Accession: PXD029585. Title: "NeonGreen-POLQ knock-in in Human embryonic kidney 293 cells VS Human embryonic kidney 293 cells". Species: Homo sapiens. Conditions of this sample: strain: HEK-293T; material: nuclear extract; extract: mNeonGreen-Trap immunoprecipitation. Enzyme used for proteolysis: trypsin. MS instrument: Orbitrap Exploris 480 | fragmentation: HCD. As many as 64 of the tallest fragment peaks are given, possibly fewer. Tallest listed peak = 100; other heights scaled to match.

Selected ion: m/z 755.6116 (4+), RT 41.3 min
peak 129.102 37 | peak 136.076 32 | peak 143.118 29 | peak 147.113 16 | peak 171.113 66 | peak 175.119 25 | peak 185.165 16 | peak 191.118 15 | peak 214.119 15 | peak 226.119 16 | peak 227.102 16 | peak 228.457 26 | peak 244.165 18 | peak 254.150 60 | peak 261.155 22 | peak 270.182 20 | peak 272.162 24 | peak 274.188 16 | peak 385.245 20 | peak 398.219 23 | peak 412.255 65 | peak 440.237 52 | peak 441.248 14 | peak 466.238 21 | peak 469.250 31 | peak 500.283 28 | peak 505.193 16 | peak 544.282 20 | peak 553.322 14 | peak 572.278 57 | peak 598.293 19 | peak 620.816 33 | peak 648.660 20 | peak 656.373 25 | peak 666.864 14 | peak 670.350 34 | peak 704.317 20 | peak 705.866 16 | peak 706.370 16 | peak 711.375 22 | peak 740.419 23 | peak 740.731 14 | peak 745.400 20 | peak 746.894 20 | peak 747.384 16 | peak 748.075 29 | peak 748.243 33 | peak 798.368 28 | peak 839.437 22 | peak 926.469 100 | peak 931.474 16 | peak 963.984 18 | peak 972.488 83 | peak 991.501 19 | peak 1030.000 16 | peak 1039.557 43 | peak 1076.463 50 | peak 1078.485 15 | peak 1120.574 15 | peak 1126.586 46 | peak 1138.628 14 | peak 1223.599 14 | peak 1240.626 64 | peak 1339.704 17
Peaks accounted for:
- 175.119: y(1) +R
- 274.188: y(2) +V
- 500.283: y(4) +PE
- 656.373: y(6) +GV
- 441.248: y(8)++ +PQ
- 1039.557: y(10) +TG
- 972.488: y(19)++
- 648.660: y(19)+++
- 1030.000: y(20)++ +D
- 572.278: b(6)
- 798.368: b(8) +PE
- 1076.463: b(10) +YD
- 544.282: a(6)
- 226.119: internal-GPA
- 254.150: internal-GVP
- 505.193: internal-PEYD
- 136.076: immonium Y
Match: RGDGSVPEYDPSSDRHGPATGPQGVPEVR
Confidence: 0.90
Precursor error: -0.2 ppm | From protein: Membrane-associated guanylate kinase, WW and PDZ domain-containing protein 1 (MAGI1, Q96QZ7) | Residues: 1232-1260 | Protein's organism: Homo sapiens
Further peaks fit a co-eluting peptide: VAVNSLSQLEAHNK [z=2] - y(1) 147.113, b(2) 171.113, y(2) 261.155, b(3) 270.182, y(4) 469.250, y(5) 598.293, y(6) 711.375, y(7) 839.437, y(8) 926.469, y(10) 1126.586, y(11) 1240.626, y(12) 1339.704